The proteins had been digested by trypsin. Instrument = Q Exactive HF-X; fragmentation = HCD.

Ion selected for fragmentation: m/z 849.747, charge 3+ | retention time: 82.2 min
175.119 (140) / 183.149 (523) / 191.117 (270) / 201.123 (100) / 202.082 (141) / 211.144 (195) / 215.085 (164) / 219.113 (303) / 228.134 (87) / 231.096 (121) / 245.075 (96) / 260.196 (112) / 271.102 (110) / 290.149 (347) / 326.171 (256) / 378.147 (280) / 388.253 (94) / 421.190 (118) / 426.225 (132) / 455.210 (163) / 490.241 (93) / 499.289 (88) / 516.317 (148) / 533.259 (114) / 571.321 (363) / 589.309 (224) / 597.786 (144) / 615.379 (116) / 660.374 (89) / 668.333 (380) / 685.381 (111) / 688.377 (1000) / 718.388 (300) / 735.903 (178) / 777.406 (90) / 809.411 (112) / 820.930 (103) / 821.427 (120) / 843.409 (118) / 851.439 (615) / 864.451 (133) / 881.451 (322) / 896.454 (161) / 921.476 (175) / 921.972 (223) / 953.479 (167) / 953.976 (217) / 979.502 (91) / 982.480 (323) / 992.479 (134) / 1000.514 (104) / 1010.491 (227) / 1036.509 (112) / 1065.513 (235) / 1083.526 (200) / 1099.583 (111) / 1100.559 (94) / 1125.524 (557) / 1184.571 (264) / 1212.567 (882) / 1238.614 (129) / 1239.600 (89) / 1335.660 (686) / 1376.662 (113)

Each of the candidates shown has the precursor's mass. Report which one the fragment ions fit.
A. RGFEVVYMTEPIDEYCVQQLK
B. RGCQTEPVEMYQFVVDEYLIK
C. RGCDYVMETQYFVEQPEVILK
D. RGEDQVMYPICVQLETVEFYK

A
Matched b and y ions by option: 19 for A, 1 for B, 1 for C and 0 for D.

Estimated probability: 99%
Labelled peaks: b6 = 688.377, b10 = 1212.567, y11 = 1335.660, b7 = 851.439, y9 = 1125.524, int(PI-CO) = 183.149, y11++ = 668.333, b8 = 982.480, y7 = 881.451, y6 = 718.388, a10 = 1184.571, int(PID) = 326.171, b9-H2O = 1065.513, y8 = 1010.491, b5 = 589.309, b9 = 1083.526, int(PI) = 211.144, int(EPID) = 455.210, y4 = 516.317, b10-H2O++ = 597.786, y8-H2O = 992.479, b7++ = 426.225, y10 = 1238.614, int(TE) = 231.096, y5 = 615.379, b9-H2O++ = 533.259, y2 = 260.196, int(DE) = 245.075, y3 = 388.253, b4 = 490.241, y4-NH3 = 499.289, int(VQ) = 228.134